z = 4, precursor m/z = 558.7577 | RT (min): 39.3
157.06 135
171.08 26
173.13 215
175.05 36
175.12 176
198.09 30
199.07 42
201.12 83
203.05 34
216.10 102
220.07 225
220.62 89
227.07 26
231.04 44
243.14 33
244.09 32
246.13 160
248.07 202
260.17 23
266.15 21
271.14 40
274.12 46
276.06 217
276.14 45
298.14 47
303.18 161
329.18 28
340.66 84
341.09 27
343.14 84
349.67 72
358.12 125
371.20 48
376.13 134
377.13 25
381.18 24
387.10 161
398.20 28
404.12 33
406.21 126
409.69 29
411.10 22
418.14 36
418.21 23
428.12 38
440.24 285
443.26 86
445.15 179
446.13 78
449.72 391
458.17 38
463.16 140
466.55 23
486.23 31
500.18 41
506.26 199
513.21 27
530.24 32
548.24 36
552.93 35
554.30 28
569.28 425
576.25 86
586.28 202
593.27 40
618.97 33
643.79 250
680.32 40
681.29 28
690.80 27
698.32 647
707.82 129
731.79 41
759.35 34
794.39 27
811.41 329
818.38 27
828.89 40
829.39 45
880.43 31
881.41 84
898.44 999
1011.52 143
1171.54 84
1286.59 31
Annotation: 175.12 y(1), 303.18 y(2), 440.24 y(3), 220.62 y(3)^2, 569.28 y(4), 698.32 y(5), 349.67 y(5)^2, 811.41 y(6), 406.21 y(6)^2, 271.14 y(6)^3, 898.44 y(7), 449.72 y(7)^2, 1011.52 y(8), 506.26 y(8)^2, 1171.54 y(9), 586.28 y(9)^2, 1286.59 y(10), 643.79 y(10)^2, 707.82 y(11)^2, 828.89 y(12)^2, 552.93 y(12)^3, 248.07 b(2), 376.13 b(3), 463.16 b(4), 576.25 b(5), 818.38 b(6), 409.69 b(6)^2, 276.14 y(4)-H2O^2, 680.32 y(5)-H2O, 681.29 y(5)-NH3, 340.66 y(5)-H2O^2, 794.39 y(6)-NH3, 880.43 y(7)-H2O, 881.41 y(7)-NH3, 358.12 b(3)-H2O, 445.15 b(4)-H2O, 446.13 b(4)-NH3, 759.35 b(12)-NH3^2, 220.07 a(2), 548.24 a(5), 173.13 internal SL-CO, 198.09 internal SQ-H2O, 201.12 internal SL, 216.10 internal SQ, 244.09 internal QD, 246.13 internal C(+57.02)I-CO, 274.12 internal C(+57.02)I, 276.06 internal DC(+57.02), 329.18 internal QSL, 371.20 internal K(+114.04)Q, 404.12 internal QDC(+57.02), 443.26 internal SLK(+114.04), 486.23 internal K(+114.04)QD, 829.39 y(12)^2+i
Peptide: C(+57.02)SQSLK(+114.04)QDC(+57.02)ISLEEHQR (secure, 99%)
Chemical formula: C88H146N30O34S2
Precursor error: -1.9 ppm
Bonds covered: 15 of 16
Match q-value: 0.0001
Taxon: Mus musculus
Precursor neutral mass: 2231.002 Da
Stretches of unproven order: C1-S2

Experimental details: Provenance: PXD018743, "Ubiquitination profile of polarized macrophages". Sample from Mus musculus. Urea lysis, DTT reduction, iodoacetamide alkylation, trypsin digestion, C18 desalting, K-ε-GG antibody enrichment (PTMScan); nanoLC on 30 cm C18 column, Q Exactive Plus data-dependent top 10, positive mode. Experimental condition: material: macrophages; treatment: interleukin-4; extract: K-ε-GG ubiquitin remnant peptide enrichment. Peptides were generated by digestion with trypsin. Fragmentation: HCD.